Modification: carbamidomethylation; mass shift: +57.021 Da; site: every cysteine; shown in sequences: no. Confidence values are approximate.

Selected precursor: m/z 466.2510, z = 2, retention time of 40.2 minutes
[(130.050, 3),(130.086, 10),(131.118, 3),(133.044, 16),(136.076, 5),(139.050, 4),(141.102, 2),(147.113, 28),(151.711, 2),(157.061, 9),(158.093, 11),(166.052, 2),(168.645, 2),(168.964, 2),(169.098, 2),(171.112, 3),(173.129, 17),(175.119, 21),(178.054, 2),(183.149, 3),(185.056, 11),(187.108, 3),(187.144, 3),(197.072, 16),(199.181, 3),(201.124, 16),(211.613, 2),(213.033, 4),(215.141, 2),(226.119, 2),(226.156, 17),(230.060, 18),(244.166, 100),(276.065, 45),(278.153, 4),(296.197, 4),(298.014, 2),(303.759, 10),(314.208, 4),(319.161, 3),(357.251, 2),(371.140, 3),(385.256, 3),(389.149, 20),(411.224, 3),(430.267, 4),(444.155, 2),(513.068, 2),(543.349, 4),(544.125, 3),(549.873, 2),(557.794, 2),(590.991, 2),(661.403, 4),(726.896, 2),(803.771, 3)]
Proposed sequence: CDLISVPK
Conf.: confident
Alternatives: nothing close
Elemental formula: C40H70N10O13S
Monoisotopic mass: 930.4845 Da
Mass error: +3.2 ppm
Share of listed intensity explained: 61%
Bond coverage: 5 of 7
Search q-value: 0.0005
Source protein: Coronin (CORO1C, A0A3Q2IEP2)
Species: Equus caballus
Order not shown by the fragments: C1-D2, S5-V6
Marked peaks:
mz,ion
147.113,y(1) +K
244.166,y(2) +P
430.267,y(4) +SV
543.349,y(5) +I
276.065,b(2) +CD
389.149,b(3) +L
130.086,y(1)-NH3
226.156,y(2)-H2O
371.140,b(3)-H2O
133.044,a(1)
169.098,int(SV-H2O)
173.129,int(IS-CO)
187.108,int(SV)
201.124,int(IS)
296.197,int(LIS-H2O)
314.208,int(LIS)

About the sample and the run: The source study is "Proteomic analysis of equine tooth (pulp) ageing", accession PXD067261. Sampled organism(s): Equus caballus. Sample details: material: dental pulp of cheek tooth; extract: guanidine hydrochloride extract. Proteolysis: trypsin. Tandem mass spectra were obtained on Q Exactive HF.